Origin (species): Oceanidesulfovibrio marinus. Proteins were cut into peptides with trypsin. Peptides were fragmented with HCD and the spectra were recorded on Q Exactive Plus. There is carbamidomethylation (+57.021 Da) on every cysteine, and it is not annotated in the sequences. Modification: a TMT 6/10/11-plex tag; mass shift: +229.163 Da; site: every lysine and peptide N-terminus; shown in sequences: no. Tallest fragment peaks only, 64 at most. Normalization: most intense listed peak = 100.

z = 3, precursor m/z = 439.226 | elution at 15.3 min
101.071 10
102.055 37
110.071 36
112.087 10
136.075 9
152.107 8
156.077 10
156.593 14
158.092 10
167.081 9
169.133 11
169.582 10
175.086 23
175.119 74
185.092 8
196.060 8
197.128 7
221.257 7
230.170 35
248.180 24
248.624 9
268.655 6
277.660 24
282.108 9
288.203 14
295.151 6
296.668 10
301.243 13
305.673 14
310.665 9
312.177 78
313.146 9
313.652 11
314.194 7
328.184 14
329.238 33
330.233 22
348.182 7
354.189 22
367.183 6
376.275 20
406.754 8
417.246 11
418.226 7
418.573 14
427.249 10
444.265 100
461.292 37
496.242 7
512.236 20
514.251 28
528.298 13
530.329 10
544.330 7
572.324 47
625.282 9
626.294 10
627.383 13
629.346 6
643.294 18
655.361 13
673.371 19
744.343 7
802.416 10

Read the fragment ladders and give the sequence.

Precursor record: m/z 439.226 | charge 3+ | neutral mass 1314.656 Da.

y series, C-terminal residue first, counted from water plus a proton (19.018):
y1 175.119: +156.101 = R
y2 312.177: +137.058 = H
y 514.251: +202.074 = possibly A + M, or D + S (order not shown)
y 643.294: +129.043 = E
y 744.343: +101.049 = T
Interval from the last y ion to the full peptide (MH+): 571.32 = a gap that this step does not resolve

From the N-terminus, the b series, with one proton (1.007) as its origin:
b1 329.238: +328.231 = V with the terminal +229.16
b2 444.265: +115.027 = D
b3 572.324: +128.059 = Q
b4 673.371: +101.047 = T
b5 802.416: +129.045 = E
Remaining mass between the last b ion and MH+ - H2O: 495.24 = a gap that this step does not resolve

So far the sequence reads VDQTE{202.074}HR, with masses in place of the unread parts.

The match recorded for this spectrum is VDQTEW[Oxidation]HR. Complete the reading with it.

W[Oxidation] weighs 202.074, for the gap of 202.074.
Whole peptide: calculated 1314.652 Da, measured 1314.656.

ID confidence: very likely
Annotation: 444.265 (b2+); 312.177 (y2+); 175.119 (y1+); 572.324 (b3+); 102.055 (immonium E); 110.071 (immonium H); 230.170 (intact tag); 329.238 (b1+); 514.251 (y3+); 673.371 (b4+); 643.294 (y4+); 156.593 (y2++); 655.361 (b4-H2O+); 301.243 (a1+); 158.092 (y1-NH3+); 112.087 (immonium R-NH3); 802.416 (b5+); 101.071 (immonium Q); 313.146 (y4-H2O++); 625.282 (y4-H2O+); 496.242 (y3-H2O+); 544.330 (a3+); 744.343 (y5+); 295.151 (y2-NH3+)